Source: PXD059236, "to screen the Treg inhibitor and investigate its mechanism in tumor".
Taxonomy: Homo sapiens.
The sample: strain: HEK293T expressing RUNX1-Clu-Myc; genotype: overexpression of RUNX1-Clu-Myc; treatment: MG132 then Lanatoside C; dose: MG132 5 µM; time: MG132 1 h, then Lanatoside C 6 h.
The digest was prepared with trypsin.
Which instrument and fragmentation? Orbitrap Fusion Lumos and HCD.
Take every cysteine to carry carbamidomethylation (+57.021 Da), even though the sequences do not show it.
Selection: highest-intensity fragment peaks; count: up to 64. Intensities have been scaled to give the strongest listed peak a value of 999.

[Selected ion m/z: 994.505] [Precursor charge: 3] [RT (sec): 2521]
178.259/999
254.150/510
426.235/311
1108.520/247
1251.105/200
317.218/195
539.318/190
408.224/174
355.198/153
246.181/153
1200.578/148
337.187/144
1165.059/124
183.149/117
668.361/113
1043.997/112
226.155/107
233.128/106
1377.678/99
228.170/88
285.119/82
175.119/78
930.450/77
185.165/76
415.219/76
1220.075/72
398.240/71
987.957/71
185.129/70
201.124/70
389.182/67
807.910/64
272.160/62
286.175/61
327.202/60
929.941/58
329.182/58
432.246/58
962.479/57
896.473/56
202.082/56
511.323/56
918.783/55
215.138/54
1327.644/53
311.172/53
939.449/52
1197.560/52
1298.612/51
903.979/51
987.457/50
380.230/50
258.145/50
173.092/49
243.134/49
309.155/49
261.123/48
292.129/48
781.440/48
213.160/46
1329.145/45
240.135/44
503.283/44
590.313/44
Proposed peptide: KVPGVTAIELDEDTGTFRIYGESADAVK
How sure: almost certain, 99%
Explained intensity: 52%; Protein match: RNA-binding protein FXR1 (FXR1, P51114); Taxon: Homo sapiens; Order taken from the database: K1-V2, G4-V5, E12-D13, T14-I19, Y20-E22, V27-K28
Peak labels: 254.150 internal VPG | 426.235 internal PGVTA | 1108.520 y20(2+) | 1251.105 y23(2+) | 317.218 y3 | 539.318 internal PGVTAI | 355.198 internal PGVT | 246.181 y2 | 1200.578 y22(2+) | 1165.059 y21(2+) | 1043.997 y19(2+) | 1377.678 y26(2+) | 228.170 b2 | 930.450 y17(2+) iso1 | 415.219 y4-NH3 | 987.957 y18(2+) iso1 | 807.910 y15(2+) | 272.160 internal VTA | 286.175 internal TAI | 327.202 b7(2+) | 929.941 y17(2+) | 329.182 internal GVTA | 432.246 y4 | 918.783 y26(3+) | 939.449 y9 | 987.457 y18(2+) | 258.145 internal GVT | 1329.145 y25(2+) | 240.135 internal GVT-H2O | 503.283 y5 | 590.313 y6